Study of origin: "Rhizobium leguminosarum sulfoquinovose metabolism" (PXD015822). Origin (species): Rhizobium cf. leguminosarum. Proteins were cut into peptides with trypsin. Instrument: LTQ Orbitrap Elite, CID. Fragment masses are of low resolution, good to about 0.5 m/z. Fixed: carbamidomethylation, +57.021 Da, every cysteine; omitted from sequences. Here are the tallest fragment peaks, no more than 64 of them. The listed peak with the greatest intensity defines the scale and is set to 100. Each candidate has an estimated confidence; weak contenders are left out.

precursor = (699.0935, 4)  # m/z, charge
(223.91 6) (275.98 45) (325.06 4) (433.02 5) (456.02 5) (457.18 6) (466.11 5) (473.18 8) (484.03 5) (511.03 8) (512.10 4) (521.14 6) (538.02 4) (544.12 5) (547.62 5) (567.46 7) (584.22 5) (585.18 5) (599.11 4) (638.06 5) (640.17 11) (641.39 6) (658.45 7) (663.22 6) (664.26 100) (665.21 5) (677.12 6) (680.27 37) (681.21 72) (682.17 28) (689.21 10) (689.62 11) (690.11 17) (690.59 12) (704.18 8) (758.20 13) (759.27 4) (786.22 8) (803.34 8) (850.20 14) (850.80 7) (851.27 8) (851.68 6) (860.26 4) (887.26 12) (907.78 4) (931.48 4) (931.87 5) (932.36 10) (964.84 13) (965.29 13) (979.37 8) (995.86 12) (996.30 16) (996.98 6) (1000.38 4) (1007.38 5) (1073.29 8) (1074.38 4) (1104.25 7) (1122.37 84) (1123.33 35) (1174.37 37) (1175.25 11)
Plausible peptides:
* HANVVSGEAGGITQHIGAYQVEQN[Deamidated]GQK (confidence 80%)
* HANVVSGEAGGITQHIGAYQVEQ[Deamidated]NGQK (confidence 5%)
* other (confidence 15%)
The doubt is over which residue is modified.
Observed mass: 2792.345 Da
Fragment ions (first sequence):
704.18 y(6)
803.34 y(7)
931.48 y(8)
964.84 y(18)++
521.14 b(5)
979.37 b(11)
850.20 b(18)++
932.36 b(19)++
996.30 b(20)++
664.26 b(20)+++
1174.37 b(23)++
786.22 b(16)++ or y(7)-NH3